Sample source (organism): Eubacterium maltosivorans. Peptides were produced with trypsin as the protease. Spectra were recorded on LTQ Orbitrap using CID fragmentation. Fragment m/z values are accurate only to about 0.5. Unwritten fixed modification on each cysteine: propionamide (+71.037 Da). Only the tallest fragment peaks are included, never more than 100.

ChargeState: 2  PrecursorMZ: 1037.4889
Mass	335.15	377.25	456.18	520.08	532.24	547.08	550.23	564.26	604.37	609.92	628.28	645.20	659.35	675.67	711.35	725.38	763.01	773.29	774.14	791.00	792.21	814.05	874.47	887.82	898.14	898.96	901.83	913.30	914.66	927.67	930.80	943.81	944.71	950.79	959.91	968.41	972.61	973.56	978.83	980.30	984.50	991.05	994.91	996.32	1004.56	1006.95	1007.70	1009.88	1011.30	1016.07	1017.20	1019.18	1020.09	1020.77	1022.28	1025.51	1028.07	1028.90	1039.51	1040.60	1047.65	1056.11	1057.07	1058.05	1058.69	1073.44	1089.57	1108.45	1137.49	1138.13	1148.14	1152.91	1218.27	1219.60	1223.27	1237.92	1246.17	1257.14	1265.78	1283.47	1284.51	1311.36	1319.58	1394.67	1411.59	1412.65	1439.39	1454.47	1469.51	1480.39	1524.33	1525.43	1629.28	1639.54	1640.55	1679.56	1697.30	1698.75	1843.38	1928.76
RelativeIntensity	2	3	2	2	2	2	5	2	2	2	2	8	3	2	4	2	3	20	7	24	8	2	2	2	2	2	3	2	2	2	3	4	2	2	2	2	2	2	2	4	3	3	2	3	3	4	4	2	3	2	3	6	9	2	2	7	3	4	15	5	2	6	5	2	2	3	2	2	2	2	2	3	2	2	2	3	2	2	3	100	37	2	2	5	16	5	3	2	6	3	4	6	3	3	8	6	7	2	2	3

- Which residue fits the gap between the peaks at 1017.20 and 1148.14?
  Measured gap 130.94 versus residue mass 131.04: a match to methionine (M).

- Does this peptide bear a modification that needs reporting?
  No, none to report.

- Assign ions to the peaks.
  b6-H2O+ = 645.20; b7-H2O+ = 773.29; b7+ = 791.00; y15++ = 901.83; b9+ = 1017.20; b10+ = 1148.14; y11+ = 1283.47; y11+ isotope = 1284.51; y12+ = 1411.59; y12+ isotope = 1412.65; b13+ = 1469.51; y14+ = 1639.54; b15-H2O+ = 1679.56

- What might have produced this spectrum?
  VATYDLQPEMSAYEVTEK [almost certain]

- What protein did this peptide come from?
  2,3-bisphosphoglycerate-independent phosphoglycerate mutase (gpmI, A0A4P9CB31), residues 362 to 379.

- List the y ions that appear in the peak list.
  y11, y12, y14 and y15.